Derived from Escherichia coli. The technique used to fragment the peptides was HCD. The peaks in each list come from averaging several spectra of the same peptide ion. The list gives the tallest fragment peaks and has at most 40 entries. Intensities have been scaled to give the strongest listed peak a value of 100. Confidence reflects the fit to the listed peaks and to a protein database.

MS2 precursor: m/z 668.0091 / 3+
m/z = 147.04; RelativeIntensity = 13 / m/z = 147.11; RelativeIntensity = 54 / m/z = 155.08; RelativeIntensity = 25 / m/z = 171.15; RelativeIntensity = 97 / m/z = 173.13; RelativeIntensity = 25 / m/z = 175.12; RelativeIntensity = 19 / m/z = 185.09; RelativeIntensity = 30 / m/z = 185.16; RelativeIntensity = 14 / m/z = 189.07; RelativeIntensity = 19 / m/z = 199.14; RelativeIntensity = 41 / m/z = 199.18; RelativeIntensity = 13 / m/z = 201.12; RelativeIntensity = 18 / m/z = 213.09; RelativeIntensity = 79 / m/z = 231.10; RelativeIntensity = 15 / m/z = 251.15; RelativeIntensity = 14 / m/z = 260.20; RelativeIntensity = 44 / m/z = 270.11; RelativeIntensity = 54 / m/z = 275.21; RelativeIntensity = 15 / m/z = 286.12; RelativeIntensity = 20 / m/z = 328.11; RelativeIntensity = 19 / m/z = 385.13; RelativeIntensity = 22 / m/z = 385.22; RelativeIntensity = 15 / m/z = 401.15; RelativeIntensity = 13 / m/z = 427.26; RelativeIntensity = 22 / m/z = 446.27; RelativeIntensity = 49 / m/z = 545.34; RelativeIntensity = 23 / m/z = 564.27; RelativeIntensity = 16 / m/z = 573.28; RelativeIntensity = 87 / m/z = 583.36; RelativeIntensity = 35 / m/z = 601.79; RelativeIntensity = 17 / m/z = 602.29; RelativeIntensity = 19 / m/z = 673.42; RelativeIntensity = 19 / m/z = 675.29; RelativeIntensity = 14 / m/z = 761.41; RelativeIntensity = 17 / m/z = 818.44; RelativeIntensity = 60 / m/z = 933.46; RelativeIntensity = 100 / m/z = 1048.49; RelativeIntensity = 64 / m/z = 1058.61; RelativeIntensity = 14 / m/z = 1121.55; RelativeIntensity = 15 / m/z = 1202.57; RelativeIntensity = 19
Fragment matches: 147.11 = y1+, 171.15 = a2+, 199.14 = b2+, 275.21 = y2+, 673.42 = y6+, 1058.61 = y10+
Peptide: VVGY[+31.9898]SQDYSNAIVEAVKK [high, 90%]
Share of listed intensity explained: 19% | Bond coverage: 5 of 17 | Organism: Escherichia coli | Stretches of unproven order: G3-Y8, S9-I12, V13-V16